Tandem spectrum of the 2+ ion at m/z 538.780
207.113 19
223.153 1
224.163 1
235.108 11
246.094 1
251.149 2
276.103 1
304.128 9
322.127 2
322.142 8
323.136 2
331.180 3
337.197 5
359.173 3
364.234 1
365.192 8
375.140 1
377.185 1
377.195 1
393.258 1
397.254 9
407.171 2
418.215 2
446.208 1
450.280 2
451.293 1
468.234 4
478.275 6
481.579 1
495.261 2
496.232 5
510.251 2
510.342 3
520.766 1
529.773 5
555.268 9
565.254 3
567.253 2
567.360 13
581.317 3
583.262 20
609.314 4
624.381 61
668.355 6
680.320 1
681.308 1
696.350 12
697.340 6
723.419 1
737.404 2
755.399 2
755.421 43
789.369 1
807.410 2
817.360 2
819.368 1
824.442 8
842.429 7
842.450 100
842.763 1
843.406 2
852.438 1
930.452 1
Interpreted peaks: 207.113 -> a_2; 223.153 -> LH-CO internal; 235.108 -> b_2; 251.149 -> LH internal; 276.103 -> SMG internal; 304.128 -> b_3-H2O; 322.142 -> b_3; 359.173 -> MGGL internal; 364.234 -> LHI internal; 365.192 -> GGLH internal; 397.254 -> y_3; 495.261 -> y_9²⁺; 510.342 -> y_4; 529.773 -> precursor-H2O²⁺; 567.360 -> y_5; 624.381 -> y_6; 680.320 -> b_7; 755.421 -> y_7; 789.369 -> a_8; 817.360 -> b_8; 824.442 -> y_8-H2O; 842.450 -> y_8; 930.452 -> b_9
Possible identities:
* SFSMGGLHIK, probability 0.99
Mods: none
Molecular formula: C48H77N13O13S
Calculated monoisotopic mass: 1075.5485 Da
Intensity explained: 71%
Protein's organism: Akkermansia muciniphila

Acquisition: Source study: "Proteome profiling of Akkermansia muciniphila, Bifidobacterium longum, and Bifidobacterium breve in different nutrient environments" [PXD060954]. Sample: Akkermansia muciniphila ATCC BAA-835. Recorded for this sample: strain: ATCC BAA-835; treatment: monoculture; medium: BHI base medium; material: cell pellet; time: 24 h. Proteolytic enzyme: trypsin. Acquisition was done on timsTOF Pro.